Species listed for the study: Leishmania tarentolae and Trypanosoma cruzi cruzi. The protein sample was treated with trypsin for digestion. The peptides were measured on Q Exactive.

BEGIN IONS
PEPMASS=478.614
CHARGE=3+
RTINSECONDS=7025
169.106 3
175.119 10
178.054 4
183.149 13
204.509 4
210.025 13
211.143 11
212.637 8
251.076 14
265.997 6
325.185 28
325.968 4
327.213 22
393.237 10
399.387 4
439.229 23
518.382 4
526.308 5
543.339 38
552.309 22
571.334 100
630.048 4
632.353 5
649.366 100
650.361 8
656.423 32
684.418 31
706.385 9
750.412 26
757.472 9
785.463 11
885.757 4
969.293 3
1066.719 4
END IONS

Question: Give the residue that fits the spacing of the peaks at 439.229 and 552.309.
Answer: The difference is 113.080, which corresponds to leucine or isoleucine (L/I), residue mass 113.084.

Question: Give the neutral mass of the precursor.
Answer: That works out to 1432.820 Da: (m/z − 1.00728) × 3.

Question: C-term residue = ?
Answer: R = arginine.

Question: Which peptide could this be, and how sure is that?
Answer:
- RGLPFITPLYTR | 99%

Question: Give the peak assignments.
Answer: 175.119 -> y1, 183.149 -> int. LP-CO, 211.143 -> int. LP, 212.637 -> b4 2+, 325.185 -> y5 2+, 327.213 -> b3, 393.237 -> b7 2+, 439.229 -> y3, 543.339 -> a5, 552.309 -> y4, 571.334 -> b5, 649.366 -> y5, 656.423 -> a6, 684.418 -> b6, 750.412 -> y6, 757.472 -> a7, 785.463 -> b7